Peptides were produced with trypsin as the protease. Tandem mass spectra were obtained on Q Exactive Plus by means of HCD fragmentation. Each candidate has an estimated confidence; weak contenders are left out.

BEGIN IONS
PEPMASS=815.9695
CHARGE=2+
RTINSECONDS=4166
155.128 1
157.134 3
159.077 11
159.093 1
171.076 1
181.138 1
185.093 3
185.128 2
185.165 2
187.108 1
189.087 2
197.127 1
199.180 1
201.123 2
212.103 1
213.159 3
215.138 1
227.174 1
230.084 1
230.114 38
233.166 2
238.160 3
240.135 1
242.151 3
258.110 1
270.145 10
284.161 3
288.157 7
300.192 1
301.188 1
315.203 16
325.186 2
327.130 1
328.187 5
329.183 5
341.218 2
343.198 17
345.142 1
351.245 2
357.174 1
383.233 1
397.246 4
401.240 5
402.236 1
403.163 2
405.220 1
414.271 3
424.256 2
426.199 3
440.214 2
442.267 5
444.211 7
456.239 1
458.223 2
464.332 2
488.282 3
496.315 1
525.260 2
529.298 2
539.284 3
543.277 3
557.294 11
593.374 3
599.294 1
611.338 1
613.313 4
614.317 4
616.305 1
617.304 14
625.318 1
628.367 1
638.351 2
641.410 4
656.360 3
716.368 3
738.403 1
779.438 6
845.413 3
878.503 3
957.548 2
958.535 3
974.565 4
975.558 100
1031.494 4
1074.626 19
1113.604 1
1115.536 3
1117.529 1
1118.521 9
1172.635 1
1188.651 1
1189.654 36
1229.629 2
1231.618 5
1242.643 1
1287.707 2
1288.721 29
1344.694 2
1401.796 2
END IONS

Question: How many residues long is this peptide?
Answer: Length: 16 residues.

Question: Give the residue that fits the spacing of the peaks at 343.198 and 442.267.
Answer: With a residue mass of 99.068, valine (V) matches the gap of 99.069.

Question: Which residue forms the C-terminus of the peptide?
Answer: Arginine [R].

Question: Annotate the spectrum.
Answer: 181.14 (y1), 238.16 (y2), 351.25 (y3), 464.33 (y4), 593.37 (y5), 779.44 (y7), 878.50 (y8), 975.56 (y9), 488.28 (y9++), 1074.63 (y10), 1189.65 (y11), 1288.72 (y12), 1401.80 (y13), 159.08 (b2), 230.11 (b3), 343.20 (b4), 442.27 (b5), 557.29 (b6), 656.36 (b7), 957.55 (y9-H2O), 958.54 (y9-NH3), 529.30 (y10-NH3++), 1172.64 (y11-NH3), 212.10 (b3-H2O), 325.19 (b4-H2O), 424.26 (b5-H2O), 539.28 (b6-H2O), 638.35 (b7-H2O), 315.20 (a4), 414.27 (a5), 628.37 (a7), 157.13 (int(AI-CO)), 185.13 (int(AI)), 185.17 (int(IV-CO)), 197.13 (int(VP)), 199.18 (int(LL-CO)), 213.16 (int(IV)), 227.17 (int(LL)), 242.15 (int(GAI)), 328.19 (int(IVD)), 341.22 (int(GAIV)), 625.32 (int(PVGEEL))

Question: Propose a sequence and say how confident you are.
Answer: TGAIVDVPVGEELLGR[+6.0201]
Match probability: 90%